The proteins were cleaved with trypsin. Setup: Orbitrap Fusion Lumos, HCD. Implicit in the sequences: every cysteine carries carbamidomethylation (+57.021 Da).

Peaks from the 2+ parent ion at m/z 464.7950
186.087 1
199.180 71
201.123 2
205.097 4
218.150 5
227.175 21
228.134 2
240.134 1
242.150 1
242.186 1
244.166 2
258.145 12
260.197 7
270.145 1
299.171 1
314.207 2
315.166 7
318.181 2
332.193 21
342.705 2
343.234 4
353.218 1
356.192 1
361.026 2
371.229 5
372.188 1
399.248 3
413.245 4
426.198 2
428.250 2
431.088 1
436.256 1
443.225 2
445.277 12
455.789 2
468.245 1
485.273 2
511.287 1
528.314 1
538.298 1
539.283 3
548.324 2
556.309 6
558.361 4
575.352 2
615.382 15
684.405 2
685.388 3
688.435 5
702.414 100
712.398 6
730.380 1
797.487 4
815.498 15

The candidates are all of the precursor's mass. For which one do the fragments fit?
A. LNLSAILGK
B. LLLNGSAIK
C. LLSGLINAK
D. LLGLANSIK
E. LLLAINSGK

Candidate C: LLSGLINAK.

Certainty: high, 99%
Peak annotations:
mz,ion
218.150,y2
332.193,y3
445.277,y4
558.361,y5
615.382,y6
702.414,y7
815.498,y8
227.175,b2
314.207,b3
371.229,b4
201.123,y2-NH3
315.166,y3-NH3
428.250,y4-NH3
684.405,y7-H2O
685.388,y7-NH3
342.705,y7-H2O 2+
797.487,y8-H2O
399.248,y8-H2O 2+
353.218,b4-H2O
199.180,a2
343.234,a4
455.789,precursor-H2O 2+
186.087,internal NA
228.134,internal IN
240.134,internal LSG-H2O
258.145,internal LSG
299.171,internal INA